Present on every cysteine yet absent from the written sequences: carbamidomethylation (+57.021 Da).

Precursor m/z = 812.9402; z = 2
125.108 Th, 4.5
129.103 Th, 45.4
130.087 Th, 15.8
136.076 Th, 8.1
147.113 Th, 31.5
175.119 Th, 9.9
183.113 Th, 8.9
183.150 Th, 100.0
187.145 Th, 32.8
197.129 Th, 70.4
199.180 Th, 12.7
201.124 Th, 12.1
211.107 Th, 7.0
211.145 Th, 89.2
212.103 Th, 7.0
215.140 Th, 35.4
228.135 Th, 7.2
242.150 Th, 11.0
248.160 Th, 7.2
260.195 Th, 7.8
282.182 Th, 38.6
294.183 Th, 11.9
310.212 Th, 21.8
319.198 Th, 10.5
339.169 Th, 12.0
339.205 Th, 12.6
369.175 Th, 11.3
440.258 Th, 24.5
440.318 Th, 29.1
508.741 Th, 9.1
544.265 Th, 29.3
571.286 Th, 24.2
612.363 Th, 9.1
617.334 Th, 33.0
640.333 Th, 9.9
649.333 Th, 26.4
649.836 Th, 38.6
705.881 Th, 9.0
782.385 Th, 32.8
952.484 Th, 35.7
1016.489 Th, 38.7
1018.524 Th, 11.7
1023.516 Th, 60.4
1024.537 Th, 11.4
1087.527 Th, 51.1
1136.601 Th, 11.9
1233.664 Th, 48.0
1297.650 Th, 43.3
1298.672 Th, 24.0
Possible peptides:
- LTLPLAGIM[Oxidation]QHDATK | 99%
Molecular formula: C71H121N19O22S
Theoretical neutral mass: 1623.8654 Da
Bond coverage: 8 of 14
Fragment assignments: 147.11 [y1], 248.16 [y2], 319.20 [y3], 571.29 [y5], 1016.49 [y9], 508.74 [y9++], 1087.53 [y10], 544.27 [y10++], 1297.65 [y12], 649.33 [y12++], 705.88 [y13++], 215.14 [b2], 129.10 [y1-H2O], 130.09 [y1-NH3], 782.39 [y7-CH4SO], 952.48 [y9-CH4SO], 1233.66 [y12-CH4SO], 617.33 [y12-CH4SO++], 640.33 [y12-H2O++], 197.13 [b2-H2O], 310.21 [b3-H2O], 187.15 [a2], 242.15 [internal LAG], 282.18 [internal PLA], 339.21 [internal PLAG], 649.84 [y12++ 13C]

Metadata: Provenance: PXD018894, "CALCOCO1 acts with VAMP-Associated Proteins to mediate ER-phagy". The biological material was derived from Homo sapiens. Sample details: strain: Flp-In T-REx HEK293; material: cell lysate; genotype: stable expression of EGFP-CALCOCO1; treatment: bait: EGFP-CALCOCO1; extract: GFP immunoprecipitate. Digestion of the proteins employed trypsin. Mass spectrometer: Q Exactive. Fragmentation method: HCD.